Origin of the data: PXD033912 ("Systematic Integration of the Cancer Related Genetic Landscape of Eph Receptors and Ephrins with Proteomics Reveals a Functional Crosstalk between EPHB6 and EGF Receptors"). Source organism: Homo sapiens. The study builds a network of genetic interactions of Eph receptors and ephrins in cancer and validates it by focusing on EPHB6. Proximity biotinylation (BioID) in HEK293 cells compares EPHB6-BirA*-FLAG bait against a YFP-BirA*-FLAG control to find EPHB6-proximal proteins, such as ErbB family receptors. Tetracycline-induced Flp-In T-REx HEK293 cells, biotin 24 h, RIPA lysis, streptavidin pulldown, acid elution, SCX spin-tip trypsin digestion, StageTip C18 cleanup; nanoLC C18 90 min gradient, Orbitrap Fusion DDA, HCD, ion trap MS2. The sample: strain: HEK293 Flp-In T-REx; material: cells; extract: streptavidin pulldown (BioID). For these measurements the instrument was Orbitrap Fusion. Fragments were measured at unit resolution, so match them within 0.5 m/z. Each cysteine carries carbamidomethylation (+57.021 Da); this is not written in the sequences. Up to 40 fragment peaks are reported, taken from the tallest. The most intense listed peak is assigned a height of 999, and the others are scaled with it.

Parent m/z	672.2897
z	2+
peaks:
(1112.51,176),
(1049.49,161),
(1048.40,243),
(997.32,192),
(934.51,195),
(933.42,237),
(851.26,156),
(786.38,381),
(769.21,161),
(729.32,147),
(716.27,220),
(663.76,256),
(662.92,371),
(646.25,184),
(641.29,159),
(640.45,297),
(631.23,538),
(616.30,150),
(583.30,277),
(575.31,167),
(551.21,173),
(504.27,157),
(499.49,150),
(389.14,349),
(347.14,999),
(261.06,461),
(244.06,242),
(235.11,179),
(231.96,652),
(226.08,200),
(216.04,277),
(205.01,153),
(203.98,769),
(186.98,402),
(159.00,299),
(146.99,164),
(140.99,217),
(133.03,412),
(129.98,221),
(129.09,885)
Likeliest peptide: CADFGM[+15.9949]AADKNK, probability 0.99
PTMs: oxidation on M6
Formula: C54H86N16O20S2
Mass error: +0.2 ppm
Intensity explained: 58%
Species: Homo sapiens
Order not fixed by the main ion series: C1-A2, F4-G5
Assignments:
* 146.99 = y1
* 261.06 = y2
* 389.14 = y3
* 504.27 = y4
* 575.31 = y5
* 646.25 = y6
* 997.32 = y9
* 499.49 = y9^2
* 1112.51 = y10
* 231.96 = b2
* 347.14 = b3
* 551.21 = b5
* 769.21 = b7
* 129.09 = y1-H2O
* 244.06 = y2-NH3
* 583.30 = y11-H2O^2
* 133.03 = a1
* 203.98 = a2
* 662.92 = prec-H2O^2